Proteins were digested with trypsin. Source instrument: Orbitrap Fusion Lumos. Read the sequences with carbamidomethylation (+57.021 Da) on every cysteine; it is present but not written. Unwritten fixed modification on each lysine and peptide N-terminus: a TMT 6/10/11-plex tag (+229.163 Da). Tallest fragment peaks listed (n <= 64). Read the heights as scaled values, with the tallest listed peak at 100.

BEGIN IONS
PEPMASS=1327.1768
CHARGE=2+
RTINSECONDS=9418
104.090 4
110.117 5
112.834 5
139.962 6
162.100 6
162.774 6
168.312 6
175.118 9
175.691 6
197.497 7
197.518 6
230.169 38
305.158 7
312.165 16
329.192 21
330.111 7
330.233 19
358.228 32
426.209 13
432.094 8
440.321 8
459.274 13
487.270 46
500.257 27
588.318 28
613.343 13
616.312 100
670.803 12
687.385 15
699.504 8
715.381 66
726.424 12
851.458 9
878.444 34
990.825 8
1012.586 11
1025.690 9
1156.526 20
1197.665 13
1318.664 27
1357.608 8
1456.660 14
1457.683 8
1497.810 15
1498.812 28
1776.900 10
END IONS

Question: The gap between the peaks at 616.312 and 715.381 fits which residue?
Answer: Measured gap 99.069 versus residue mass 99.068: a match to valine (V).

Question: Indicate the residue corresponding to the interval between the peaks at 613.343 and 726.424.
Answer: Gap: 113.081 | Match: leucine or isoleucine (L/I) | Residue mass: 113.084

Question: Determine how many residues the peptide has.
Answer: 21 amino acid residues.

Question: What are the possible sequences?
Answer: QEEVYYDNSVWTALLLGNPGR [very strong, 99%]

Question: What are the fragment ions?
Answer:
- y1, 175.12
- tag ion, 230.17
- y3-NH3, 312.17
- y3, 329.19
- a1, 330.23
- b1, 358.23
- y4-NH3, 426.21
- a2, 459.27
- b2, 487.27
- y5, 500.26
- a3, 588.32
- y6, 613.34
- b3, 616.31
- a4, 687.39
- b4, 715.38
- y7, 726.42
- b5, 878.44
- b7, 1156.53
- y11, 1197.67
- precursor-NH3^2+, 1318.66
- b9, 1357.61
- y14, 1497.81

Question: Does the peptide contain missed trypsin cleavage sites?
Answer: The peptide contains none.

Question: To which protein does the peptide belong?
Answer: 11-beta-hydroxysteroid dehydrogenase 1 (HSD11B1, A0ABI7W8E6), residues 253 to 273.

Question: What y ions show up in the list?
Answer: y1, y3, y5, y6, y7, y11 and y14.

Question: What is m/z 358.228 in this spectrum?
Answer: You are looking at b1 at m/z 358.228, which corresponds to the first residue (Q), charge 1+.